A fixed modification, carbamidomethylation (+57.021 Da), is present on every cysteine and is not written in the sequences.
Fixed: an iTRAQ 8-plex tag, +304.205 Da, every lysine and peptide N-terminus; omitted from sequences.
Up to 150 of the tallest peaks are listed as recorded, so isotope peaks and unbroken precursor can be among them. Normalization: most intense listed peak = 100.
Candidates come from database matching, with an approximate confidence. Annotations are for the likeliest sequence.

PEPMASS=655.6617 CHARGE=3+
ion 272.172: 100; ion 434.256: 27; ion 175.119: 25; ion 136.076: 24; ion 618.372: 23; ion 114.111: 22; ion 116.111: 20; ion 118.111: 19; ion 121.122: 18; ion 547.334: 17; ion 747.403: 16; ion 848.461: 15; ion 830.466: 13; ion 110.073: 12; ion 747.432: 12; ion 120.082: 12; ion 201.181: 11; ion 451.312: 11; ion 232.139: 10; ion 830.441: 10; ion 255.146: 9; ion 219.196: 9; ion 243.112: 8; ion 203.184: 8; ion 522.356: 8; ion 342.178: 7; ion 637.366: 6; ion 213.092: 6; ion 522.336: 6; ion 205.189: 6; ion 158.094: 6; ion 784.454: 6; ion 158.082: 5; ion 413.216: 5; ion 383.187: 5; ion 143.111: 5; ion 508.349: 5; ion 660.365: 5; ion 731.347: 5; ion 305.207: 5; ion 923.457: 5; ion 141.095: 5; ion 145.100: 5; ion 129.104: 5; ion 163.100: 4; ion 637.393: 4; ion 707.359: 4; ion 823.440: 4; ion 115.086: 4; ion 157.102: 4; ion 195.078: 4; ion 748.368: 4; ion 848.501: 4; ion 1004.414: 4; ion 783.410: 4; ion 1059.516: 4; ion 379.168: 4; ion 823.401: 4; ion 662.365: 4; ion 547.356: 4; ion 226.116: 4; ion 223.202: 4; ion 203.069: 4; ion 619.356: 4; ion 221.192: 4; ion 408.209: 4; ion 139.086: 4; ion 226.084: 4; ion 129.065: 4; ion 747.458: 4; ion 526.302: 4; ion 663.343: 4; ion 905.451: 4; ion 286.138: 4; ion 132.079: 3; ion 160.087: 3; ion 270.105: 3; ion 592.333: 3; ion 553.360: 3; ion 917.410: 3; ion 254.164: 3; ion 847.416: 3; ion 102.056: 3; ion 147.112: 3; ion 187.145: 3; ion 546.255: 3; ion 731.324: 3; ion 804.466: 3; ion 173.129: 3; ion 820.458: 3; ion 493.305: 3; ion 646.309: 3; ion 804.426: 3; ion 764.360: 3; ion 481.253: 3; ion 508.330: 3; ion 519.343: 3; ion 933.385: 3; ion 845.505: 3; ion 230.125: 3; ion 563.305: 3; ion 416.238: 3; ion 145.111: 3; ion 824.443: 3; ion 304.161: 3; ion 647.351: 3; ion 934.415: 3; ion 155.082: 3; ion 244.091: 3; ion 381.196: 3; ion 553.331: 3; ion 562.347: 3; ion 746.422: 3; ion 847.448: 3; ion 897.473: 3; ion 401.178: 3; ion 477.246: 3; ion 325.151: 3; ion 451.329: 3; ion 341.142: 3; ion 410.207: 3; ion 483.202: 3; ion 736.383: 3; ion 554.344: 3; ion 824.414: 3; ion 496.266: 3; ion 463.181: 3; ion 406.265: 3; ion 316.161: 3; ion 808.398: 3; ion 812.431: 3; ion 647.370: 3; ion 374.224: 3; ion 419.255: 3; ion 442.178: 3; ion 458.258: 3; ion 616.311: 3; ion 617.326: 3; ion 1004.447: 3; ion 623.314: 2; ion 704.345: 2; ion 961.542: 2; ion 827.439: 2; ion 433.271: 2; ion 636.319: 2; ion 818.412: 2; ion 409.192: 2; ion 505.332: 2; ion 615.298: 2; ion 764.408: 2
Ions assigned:
175.12	y1+ +R
272.17	y2+ +P
616.31	y6+
731.32	y7+ +D
933.39	y9+ +SD
1004.41	y10+ +A
434.26	b1+ +E
547.33	b2+ +L
618.37	b3+ +A
747.43	b4+ +E
848.46	b5+ +T
961.54	b6+ +I
158.09	y1-NH3+
255.15	y2-NH3+
830.47	b5-H2O+
406.27	a1+
519.34	a2+
102.06	imm(E)
114.11	tag reporter
116.11	tag reporter
118.11	tag reporter
121.12	tag reporter
Peptide: ELAETIASDDGTADPR
Chance of being right: 99%
PTMs: only the fixed ones | Precursor error: -0.4 ppm | Intensity explained: 39% | From protein: Clustered mitochondria protein homolog (CLUH, A0ABI8AGX8) | Residues: 874-889 | Species: Felis catus | Precursor neutral mass: 1963.963 Da | Residues whose order the peaks leave open: S8-D9, G11-D14

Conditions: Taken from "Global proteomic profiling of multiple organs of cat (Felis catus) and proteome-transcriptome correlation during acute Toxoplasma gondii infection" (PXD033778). The origin of the sample is Felis catus. Sample conditions: time: 7 days post-infection. The digesting enzyme was trypsin. Instrument | TripleTOF 5600.